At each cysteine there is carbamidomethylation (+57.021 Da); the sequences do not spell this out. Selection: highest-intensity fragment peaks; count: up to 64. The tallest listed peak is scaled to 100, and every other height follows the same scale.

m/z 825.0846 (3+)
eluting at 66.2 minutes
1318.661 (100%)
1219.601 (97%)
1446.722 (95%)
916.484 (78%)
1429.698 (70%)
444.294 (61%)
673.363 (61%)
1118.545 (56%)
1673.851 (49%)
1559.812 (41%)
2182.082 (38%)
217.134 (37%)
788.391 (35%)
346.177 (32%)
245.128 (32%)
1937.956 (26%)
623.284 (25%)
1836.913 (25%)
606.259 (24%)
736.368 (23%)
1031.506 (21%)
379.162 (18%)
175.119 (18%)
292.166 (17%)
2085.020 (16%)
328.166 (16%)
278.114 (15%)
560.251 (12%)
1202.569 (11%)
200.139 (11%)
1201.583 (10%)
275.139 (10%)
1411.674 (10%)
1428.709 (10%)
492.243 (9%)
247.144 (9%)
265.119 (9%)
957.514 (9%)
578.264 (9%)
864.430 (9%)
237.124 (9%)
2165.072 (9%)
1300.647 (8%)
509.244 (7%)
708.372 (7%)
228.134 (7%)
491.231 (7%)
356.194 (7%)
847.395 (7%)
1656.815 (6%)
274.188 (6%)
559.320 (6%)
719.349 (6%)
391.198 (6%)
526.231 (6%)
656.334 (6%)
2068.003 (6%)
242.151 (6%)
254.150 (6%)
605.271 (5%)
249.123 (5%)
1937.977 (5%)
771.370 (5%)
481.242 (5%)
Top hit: YKPFTYNIQLNSDKDSDAVVR
Certainty: 98%
Calculated monoisotopic mass: 2472.2285 Da | Explained intensity: 64% | Backbone bonds with an ion: 12 of 20 | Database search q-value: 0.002 | Protein match: Hemocyanin C-terminal domain-containing protein (g.40488, A0A1B6G827) | Residues: 11-31 | Termini: one end was not made by the enzyme | Residues the ladder does not order: Y1-K2, L10-S16, A18-V19
Peak annotations:
1318.661 → y12
1446.722 → y13
1429.698 → y13-17
444.294 → y4
1673.851 → y15
1559.812 → y14
2182.082 → y19
217.134 → internal PF-28
346.177 → internal PFT
245.128 → internal PF
1937.956 → y17
623.284 → internal PFTYN
1836.913 → y16
736.368 → internal PFTYNI
379.162 → internal TYN
175.119 → y1
292.166 → b2
2085.020 → y18
328.166 → internal PFT-18
278.114 → internal YN
200.139 → internal NI-28
275.139 → b2-17
1428.709 → y13-18
492.243 → internal TYNI
265.119 → internal TY
237.124 → internal TY-28
2165.072 → y19-17
1300.647 → y12-18
509.244 → internal PFTY
228.134 → internal NI
356.194 → internal NIQ
1656.815 → y15-17
274.188 → y2
559.320 → y5
391.198 → internal YNI
526.231 → internal FTYN
2068.003 → y18-17
242.151 → internal IQ
249.123 → internal FT

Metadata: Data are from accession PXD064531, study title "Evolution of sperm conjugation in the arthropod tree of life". Conditions of this sample: organism: Cuerna striata; material: spermatostyles (pooled from several males); extract: SDS-PAGE gel slice, in-gel tryptic digest; fraction: gel slice 3. Proteolytic enzyme: trypsin. MS/MS acquired on Orbitrap Fusion Lumos.